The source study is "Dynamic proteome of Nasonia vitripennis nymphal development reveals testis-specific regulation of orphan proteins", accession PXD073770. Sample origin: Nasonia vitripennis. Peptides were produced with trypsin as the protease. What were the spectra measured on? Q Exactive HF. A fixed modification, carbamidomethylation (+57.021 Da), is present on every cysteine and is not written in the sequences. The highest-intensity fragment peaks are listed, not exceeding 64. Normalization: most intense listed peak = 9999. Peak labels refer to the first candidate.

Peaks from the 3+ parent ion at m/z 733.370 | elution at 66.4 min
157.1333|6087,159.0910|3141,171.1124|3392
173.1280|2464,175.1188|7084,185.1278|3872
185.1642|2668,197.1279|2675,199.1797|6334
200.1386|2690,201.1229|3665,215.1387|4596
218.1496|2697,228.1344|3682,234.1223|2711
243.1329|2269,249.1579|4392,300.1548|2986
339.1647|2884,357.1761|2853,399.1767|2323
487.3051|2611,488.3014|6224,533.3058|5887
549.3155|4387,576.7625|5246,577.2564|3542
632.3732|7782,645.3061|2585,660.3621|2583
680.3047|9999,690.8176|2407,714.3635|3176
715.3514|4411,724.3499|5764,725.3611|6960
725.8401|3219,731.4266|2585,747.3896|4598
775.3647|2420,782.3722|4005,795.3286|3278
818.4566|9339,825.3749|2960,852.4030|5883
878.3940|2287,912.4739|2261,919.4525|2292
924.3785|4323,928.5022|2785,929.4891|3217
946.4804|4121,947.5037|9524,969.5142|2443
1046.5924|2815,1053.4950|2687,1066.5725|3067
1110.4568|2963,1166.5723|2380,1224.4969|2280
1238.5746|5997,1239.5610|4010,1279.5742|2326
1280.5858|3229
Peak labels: y9 = 947.5037, y6 = 632.3732, y1 = 175.1188, y5 = 533.3058, b10^2 = 576.7625, b6 = 782.3722, y9-H2O = 929.4891, y10 = 1046.5924, a2 = 234.1223, b5 = 645.3061, y7 = 731.4266, b14-NH3^2 = 775.3647, b12^2 = 690.8176, b3 = 399.1767
Hits:
* NFHFVHPSADVESVVSGTIR	firm
Calculated monoisotopic mass: 2197.0916 Da
Intensity explained: 24%
Bond coverage: 10 of 19
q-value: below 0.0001
Protein: Multifunctional fusion protein (A0A7M7LJ07)
Position in protein: 324-343
Organism: Nasonia vitripennis
Measured neutral mass: 2197.088 Da